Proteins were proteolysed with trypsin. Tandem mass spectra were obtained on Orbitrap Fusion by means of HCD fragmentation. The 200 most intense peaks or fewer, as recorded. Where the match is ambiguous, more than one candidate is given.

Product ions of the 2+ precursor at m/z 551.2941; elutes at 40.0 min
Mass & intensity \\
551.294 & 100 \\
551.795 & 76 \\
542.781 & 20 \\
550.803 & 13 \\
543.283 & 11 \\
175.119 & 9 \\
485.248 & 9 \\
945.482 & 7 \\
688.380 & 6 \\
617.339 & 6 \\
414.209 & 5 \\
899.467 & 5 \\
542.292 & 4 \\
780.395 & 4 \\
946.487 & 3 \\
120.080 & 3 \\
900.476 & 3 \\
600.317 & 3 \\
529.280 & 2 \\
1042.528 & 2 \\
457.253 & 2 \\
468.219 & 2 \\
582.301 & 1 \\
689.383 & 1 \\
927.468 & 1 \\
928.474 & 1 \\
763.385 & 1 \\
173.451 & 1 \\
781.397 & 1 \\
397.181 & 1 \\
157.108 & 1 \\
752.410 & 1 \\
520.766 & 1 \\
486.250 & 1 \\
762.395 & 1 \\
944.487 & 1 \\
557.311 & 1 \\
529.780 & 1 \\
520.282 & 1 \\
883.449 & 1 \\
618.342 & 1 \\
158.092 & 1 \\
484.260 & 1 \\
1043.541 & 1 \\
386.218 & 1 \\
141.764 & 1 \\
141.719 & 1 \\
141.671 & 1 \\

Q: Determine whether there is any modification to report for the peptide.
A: Yes, modified as follows: deamidation on Q4.

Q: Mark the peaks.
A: 120.080 is F immonium, 157.108 is y1-H2O, 158.092 is y1-NH3, 175.119 is y1, 386.218 is a4, 397.181 is b4-NH3, 414.209 is b4, 457.253 is a5, 468.219 is b5-NH3, 485.248 is b5, 486.250 is b5 13C, 520.282 is y4, 542.292 is prec-H2O²⁺, 542.781 is prec-NH3²⁺, 543.283 is prec-NH3²⁺ 13C, 551.294 is prec²⁺, 551.795 is prec²⁺ 13C, 582.301 is b6, 600.317 is y5-NH3, 617.339 is y5, 618.342 is y5 13C, 688.380 is y6, 689.383 is y6 13C, 752.410 is a8, 762.395 is b8-H2O, 763.385 is b8-NH3, 780.395 is b8, 781.397 is b8 13C, 899.467 is a9, 900.476 is a9 13C, 927.468 is b9, 928.474 is b9 13C, 945.482 is y9, 946.487 is y9 13C

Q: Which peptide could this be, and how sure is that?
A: RGAQ(+0.98)APPTFR
Assignment confidence: good

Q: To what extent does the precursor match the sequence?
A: m/z (calc) = 551.2936; error = +0.9 ppm.

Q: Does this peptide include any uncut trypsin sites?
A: 1 left uncut: after R1.

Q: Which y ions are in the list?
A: y1, y4, y5, y6 and y9.